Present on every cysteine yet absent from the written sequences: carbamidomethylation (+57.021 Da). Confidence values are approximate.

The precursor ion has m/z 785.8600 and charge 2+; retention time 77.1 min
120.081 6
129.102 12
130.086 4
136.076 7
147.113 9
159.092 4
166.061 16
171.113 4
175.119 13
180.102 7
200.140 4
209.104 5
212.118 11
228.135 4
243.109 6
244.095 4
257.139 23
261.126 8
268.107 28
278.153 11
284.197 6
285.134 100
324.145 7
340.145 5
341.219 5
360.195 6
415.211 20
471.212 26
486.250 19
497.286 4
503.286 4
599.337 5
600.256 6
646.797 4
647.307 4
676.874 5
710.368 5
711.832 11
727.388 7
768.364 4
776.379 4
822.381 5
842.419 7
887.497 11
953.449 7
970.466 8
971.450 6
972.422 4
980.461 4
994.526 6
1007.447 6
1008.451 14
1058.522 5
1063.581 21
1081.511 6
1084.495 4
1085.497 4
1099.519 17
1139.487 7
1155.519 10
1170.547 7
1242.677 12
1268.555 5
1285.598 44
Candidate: FHWEQDQIAHMK isolated at M+1 - fairly confident, 90%
Formula: C71H100N20O19S; Calculated mass: 1568.7194 Da; Intensity explained: 61%; Organism: Homo sapiens; Observed mass: 1569.705 Da (M+1 peak); Stretches of unproven order: none
Assignments:
147.113: y1 +K
278.153: y2 +M
415.211: y3 +H
486.250: y4 +A
599.337: y5 +I
727.388: y6 +Q
842.419: y7 +D
970.466: y8 +Q
1099.519: y9 +E
1285.598: y10 +W
711.832: y11++ +H
285.134: b2 +FH
471.212: b3 +W
600.256: b4 +E
1084.495: b8
1155.519: b9 +A
646.797: b10++ +H
129.102: y1-H2O
130.086: y1-NH3
261.126: y2-NH3
710.368: y6-NH3
953.449: y8-NH3
1081.511: y9-H2O
257.139: a2
209.104: internal AH
324.145: internal HW
340.145: internal AHM
120.081: Imm-F
159.092: Imm-W
1085.497: b8 isotope

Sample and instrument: Species: Homo sapiens. Sample details: run type: fraction series; strain: HEK293; material: cells; dose: 250 µg peptide; fraction: 05. The protease here was trypsin. Peptide fragmentation: HCD.